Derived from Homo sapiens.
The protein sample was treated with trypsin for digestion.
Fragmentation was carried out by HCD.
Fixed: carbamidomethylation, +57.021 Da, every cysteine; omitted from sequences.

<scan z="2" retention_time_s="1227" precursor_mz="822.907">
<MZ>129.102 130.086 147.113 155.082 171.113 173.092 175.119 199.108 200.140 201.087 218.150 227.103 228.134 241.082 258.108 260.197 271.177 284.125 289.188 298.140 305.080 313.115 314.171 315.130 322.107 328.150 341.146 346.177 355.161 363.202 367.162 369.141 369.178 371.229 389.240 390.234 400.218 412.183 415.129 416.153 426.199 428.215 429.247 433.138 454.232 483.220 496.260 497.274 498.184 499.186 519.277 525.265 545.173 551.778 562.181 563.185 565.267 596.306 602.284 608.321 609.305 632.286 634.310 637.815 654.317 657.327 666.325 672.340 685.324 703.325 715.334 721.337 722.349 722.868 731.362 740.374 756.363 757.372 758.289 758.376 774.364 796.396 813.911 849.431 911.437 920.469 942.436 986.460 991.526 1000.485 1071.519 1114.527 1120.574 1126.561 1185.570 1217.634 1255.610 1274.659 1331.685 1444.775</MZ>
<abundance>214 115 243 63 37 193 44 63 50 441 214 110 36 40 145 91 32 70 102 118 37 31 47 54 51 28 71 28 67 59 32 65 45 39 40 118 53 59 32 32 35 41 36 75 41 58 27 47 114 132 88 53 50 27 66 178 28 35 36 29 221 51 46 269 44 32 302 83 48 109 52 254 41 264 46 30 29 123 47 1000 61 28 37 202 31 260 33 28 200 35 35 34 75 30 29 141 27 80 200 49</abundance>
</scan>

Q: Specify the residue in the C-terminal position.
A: Lysine, symbol K.

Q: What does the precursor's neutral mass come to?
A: Mass (neutral) 1643.799 Da, computed as (m/z − 1.00728) × 2.

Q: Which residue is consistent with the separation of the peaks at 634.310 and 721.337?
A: The interval measures 87.027 and matches serine (S), residue mass 87.032.

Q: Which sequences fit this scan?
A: AQ[Deamidated]LGGPEAAKSDETAAK, probability 0.99

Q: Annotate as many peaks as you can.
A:
129.102 y(1)-18
130.086 y(1)-17
147.113 y(1)
155.082 internal-GP
171.113 internal-LG
173.092 a(2)
199.108 internal-PE-28
200.140 y(2)-18
201.087 b(2)
218.150 y(2)
227.103 internal-PE
228.134 internal-LGG
271.177 y(3)-18
284.125 internal-GPE
289.188 y(3)
298.140 internal-PEA
314.171 b(3)
341.146 internal-GGPE
355.161 internal-GPEA
369.178 internal-PEAA
390.234 y(4)
400.218 a(5)
428.215 b(5)
454.232 b(10)-17^2
496.260 y(10)^2
497.274 a(6)
519.277 y(5)
525.265 b(6)
551.778 y(11)-18^2
609.305 y(12)^2
634.310 y(6)
637.815 y(13)^2
657.327 y(14)-18^2
666.325 y(14)^2
703.325 y(7)-18
721.337 y(7)
722.868 y(15)^2
849.431 y(8)
920.469 y(9)

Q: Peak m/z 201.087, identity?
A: The ion b(2) accounts for m/z 201.087: the first 2 residues (AQ), charge 1+.

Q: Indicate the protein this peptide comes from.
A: Heat shock protein beta-1 (HSPB1, P04792), residues 189 to 205.